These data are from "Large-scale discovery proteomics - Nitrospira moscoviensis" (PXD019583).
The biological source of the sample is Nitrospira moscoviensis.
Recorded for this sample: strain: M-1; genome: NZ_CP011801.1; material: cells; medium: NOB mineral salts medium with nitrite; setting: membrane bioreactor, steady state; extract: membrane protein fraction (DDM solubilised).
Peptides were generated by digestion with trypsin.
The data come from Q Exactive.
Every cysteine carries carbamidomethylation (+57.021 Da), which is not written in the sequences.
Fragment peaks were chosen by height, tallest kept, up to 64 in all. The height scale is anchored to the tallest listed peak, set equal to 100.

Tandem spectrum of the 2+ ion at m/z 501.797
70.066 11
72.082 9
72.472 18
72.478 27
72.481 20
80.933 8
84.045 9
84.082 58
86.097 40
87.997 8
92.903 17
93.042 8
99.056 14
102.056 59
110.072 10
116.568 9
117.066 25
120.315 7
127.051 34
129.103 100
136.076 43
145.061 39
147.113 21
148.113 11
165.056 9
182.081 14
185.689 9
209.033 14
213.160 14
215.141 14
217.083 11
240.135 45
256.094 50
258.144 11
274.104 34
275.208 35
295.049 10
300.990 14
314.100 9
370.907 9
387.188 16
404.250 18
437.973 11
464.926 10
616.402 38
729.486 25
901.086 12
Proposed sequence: GSELIVEKK, confident
Modifications: none
Calculated monoisotopic mass: 1001.5757 Da
Share of listed intensity explained: 59%
Bond coverage: 6 of 8
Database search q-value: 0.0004
Source protein: Putative Nitrite oxidoreductase, cytochrome c containing membrane subunit (NITMOv2_3640, A0A0K2GHE3)
Position in protein: 191-199
Species: Nitrospira moscoviensis
Neutral mass: 1001.579 Da
Annotated peaks:
70.066 11 none
72.082 9 imm. V
72.472 18 none
72.478 27 none
72.481 20 none
80.933 8 none
84.045 9 imm. E-H2O
84.082 58 imm. K-NH3
86.097 40 imm. L/I
87.997 8 none
92.903 17 none
93.042 8 none
99.056 14 none
102.056 59 imm. E
110.072 10 none
116.568 9 none
117.066 25 a2
120.315 7 none
127.051 34 b2-H2O
129.103 100 y1-H2O
136.076 43 none
145.061 39 b2
147.113 21 y1
148.113 11 none
165.056 9 none
182.081 14 none
185.689 9 none
209.033 14 none
213.160 14 none
215.141 14 none
217.083 11 none
240.135 45 none
256.094 50 b3-H2O
258.144 11 none
274.104 34 b3
275.208 35 y2
295.049 10 none
300.990 14 none
314.100 9 none
370.907 9 none
387.188 16 b4
404.250 18 y3
437.973 11 none
464.926 10 none
616.402 38 y5
729.486 25 y6
901.086 12 none